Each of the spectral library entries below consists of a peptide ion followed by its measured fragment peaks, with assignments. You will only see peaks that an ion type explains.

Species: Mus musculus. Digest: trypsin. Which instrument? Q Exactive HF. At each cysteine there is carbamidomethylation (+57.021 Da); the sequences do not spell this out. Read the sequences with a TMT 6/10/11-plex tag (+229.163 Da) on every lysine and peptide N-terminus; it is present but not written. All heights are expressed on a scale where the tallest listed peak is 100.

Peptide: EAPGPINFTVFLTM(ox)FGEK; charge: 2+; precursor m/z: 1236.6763
<peaks>
120.081 : 10 <imm. F>;
155.082 : 10 <internal PG>;
230.171 : 100 <intact tag>;
252.135 : 6 <internal PGP>;
262.120 : 3 <internal NF>;
325.187 : 9 <internal PIN>;
331.218 : 35 <a1>;
359.213 : 94 <b1>;
365.219 : 12 <internal PGPI>;
376.276 : 42 <y1>;
402.256 : 35 <a2>;
430.251 : 71 <b2>;
462.235 : 11 <internal NFTV>;
479.264 : 8 <internal PGPIN>;
487.309 : 5 <y2-H2O>;
505.319 : 10 <y2>;
527.303 : 11 <b3>;
556.334 : 5 <a4>;
562.341 : 28 <y3>;
584.325 : 28 <b4>;
626.330 : 10 <internal PGPINF>;
681.378 : 4 <b5>;
709.416 : 21 <y4>;
792.447 : 23 <y5-CH4SO>;
794.461 : 13 <b6>;
880.512 : 3 <a7>;
893.496 : 24 <y6-CH4SO>;
908.507 : 13 <b7>;
973.517 : 3 <y15^2>;
1006.580 : 12 <y7-CH4SO>;
1027.573 : 4 <a8>;
1055.572 : 6 <b8>;
1138.610 : 3 <b9-H2O>;
1153.646 : 19 <y8-CH4SO>;
1156.627 : 8 <b9>;
1227.693 : 3 <a10>;
1252.713 : 7 <y9-CH4SO>;
1255.690 : 5 <b10>;
1353.765 : 6 <y10-CH4SO>;
1374.755 : 3 <a11>;
1402.761 : 5 <b11>
</peaks>
Confidence: high

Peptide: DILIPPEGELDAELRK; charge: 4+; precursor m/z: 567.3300
<peaks>
102.055 : 4 <imm. E>;
187.072 : 3 <internal EG>;
195.113 : 4 <internal PP>;
199.108 : 14 <internal PE-CO>;
227.103 : 10 <internal PE>;
230.170 : 22 <intact tag>;
284.125 : 6 <internal PEG>;
316.114 : 3 <internal EGE>;
323.234 : 16 <y3^2>;
324.155 : 3 <internal PPE>;
345.198 : 48 <b1>;
376.276 : 17 <y1>;
413.167 : 6 <internal PEGE>;
423.274 : 27 <y5^2>;
430.287 : 27 <a2>;
458.282 : 67 <b2>;
480.786 : 5 <y6^2>;
495.943 : 4 <y11^3>;
510.221 : 2 <internal PPEGE>;
515.352 : 5 <y2-NH3>;
528.295 : 4 <y12^3>;
537.331 : 11 <y7^2>;
543.371 : 15 <a3>;
571.366 : 100 <b3>;
601.852 : 4 <y8^2>;
628.436 : 6 <y3-NH3>;
630.363 : 35 <y9^2>;
641.279 : 3 <internal PEGELD>;
645.462 : 4 <y3>;
656.456 : 6 <a4>;
684.451 : 31 <b4>;
685.878 : 7 <y10-H2O^2>;
694.884 : 26 <y10^2>;
734.403 : 2 <y11-H2O^2>;
743.411 : 39 <y11^2>;
757.477 : 4 <y4-NH3>;
791.938 : 4 <y12^2>;
828.518 : 5 <y5-NH3>;
845.540 : 5 <y5>;
943.548 : 3 <y6-NH3>;
960.569 : 4 <y6>;
1073.651 : 3 <y7>;
1259.717 : 3 <y9>;
1388.765 : 3 <y10>
</peaks>
Confidence: fairly high